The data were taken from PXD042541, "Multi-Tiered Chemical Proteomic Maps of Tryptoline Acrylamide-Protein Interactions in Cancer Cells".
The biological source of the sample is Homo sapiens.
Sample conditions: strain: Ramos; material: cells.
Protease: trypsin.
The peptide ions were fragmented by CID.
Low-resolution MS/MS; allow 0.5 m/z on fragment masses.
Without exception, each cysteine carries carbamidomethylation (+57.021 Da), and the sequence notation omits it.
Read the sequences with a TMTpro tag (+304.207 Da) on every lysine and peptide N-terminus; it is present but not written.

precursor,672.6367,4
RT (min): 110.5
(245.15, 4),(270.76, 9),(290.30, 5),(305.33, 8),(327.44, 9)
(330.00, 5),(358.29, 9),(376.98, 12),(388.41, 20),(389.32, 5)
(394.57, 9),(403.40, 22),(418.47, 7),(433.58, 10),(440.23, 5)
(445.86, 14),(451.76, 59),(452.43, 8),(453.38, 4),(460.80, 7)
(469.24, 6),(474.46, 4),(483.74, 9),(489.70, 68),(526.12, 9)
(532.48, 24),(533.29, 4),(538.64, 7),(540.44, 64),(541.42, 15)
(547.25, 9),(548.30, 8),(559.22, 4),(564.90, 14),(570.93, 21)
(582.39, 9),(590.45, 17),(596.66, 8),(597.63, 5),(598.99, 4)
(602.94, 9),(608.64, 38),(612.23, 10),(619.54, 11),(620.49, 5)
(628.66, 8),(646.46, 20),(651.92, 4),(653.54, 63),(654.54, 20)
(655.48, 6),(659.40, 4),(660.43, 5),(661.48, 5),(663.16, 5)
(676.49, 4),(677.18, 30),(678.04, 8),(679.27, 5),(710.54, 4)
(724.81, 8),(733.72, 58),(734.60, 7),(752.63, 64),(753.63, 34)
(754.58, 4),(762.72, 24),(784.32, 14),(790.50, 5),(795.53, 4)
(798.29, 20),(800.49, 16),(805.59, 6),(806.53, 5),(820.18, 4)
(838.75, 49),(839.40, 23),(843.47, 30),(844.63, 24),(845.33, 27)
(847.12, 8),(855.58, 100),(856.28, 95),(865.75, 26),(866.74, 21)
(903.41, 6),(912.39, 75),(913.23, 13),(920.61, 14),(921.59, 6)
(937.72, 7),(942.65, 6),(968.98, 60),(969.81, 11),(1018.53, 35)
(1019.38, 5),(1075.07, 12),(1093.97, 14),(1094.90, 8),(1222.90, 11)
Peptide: LNSGEDKIEDILVLHLDR
Match probability: 99%
Modified residues: only the fixed ones
Elemental formula: C106[13C]14H201N27[15N]4O37
Calculated monoisotopic mass: 2686.5151 Da
Precursor mass error: +1.0 ppm
Matched intensity: 52%
Bond coverage: 17 of 17
Precursor neutral mass: 2686.518 Da
Stretches of unproven order: none
Fragment ions: 270.76 (y4^2+) | 290.30 (y2) | 327.44 (y5^2+) | 376.98 (y6^2+) | 403.40 (y3) | 418.47 (b1) | 433.58 (y7^2+) | 532.48 (b2) | 533.29 (b2 isotope) | 540.44 (y4) | 541.42 (y4 isotope) | 590.45 (y12^3+) | 612.23 (y10^2+) | 619.54 (b3) | 620.49 (b3 isotope) | 653.54 (y5) | 654.54 (y5 isotope) | 676.49 (b4) | 677.18 (b7^2+) | 733.72 (b8^2+) | 752.63 (y6) | 753.63 (y6 isotope) | 798.29 (b9^2+) | 805.59 (b5) | 838.75 (b17^3+) | 855.58 (b10^2+) | 865.75 (y7) | 912.39 (b11^2+) | 920.61 (b6) | 921.59 (b6 isotope) | 968.98 (b12^2+) | 1018.53 (b13^2+) | 1075.07 (b14^2+) | 1222.90 (y10)